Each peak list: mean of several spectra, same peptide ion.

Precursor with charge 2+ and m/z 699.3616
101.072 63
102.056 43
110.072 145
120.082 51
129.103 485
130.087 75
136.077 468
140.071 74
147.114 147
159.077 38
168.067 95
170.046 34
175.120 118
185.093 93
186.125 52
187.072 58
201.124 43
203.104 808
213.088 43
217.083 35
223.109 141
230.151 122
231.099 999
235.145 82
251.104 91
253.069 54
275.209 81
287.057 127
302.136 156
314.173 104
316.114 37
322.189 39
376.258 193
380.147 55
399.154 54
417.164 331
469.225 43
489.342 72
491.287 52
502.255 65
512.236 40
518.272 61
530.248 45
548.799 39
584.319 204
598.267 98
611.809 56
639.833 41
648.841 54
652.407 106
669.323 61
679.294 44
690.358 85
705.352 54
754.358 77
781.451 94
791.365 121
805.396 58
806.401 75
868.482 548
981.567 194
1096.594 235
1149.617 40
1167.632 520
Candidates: {"TEADISEYITKK": "confident"}
Mods: none
Formula: C61H100N14O23
Monoisotopic mass: 1396.7086 Da
Share of listed intensity explained: 76%
Bonds covered: 11 of 11
Assignments: E immonium 102.06 | y1-H2O 129.10 | y1-NH3 130.09 | Y immonium 136.08 | y1 147.11 | internal AD-CO 159.08 | internal AD 187.07 | internal IS 201.12 | a2 203.10 | b2-H2O 213.09 | internal SE 217.08 | internal TK 230.15 | b2 231.10 | y2 275.21 | b3 302.14 | internal EAD 316.11 | y3 376.26 | internal SEY 380.15 | b4-H2O 399.15 | b4 417.16 | y4 489.34 | y8++ 491.29 | a5 502.26 | b5-H2O 512.24 | b5 530.25 | y9++ 548.80 | y10++ 584.32 | y11-H2O++ 639.83 | y11++ 648.84 | y5 652.41 | parent-H2O++ 690.36 | y6 781.45 | y7 868.48 | y8 981.57 | y9 1096.59 | y10-H2O 1149.62 | y10 1167.63

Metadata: The specimen is from Escherichia coli. The data were collected using HCD fragmentation.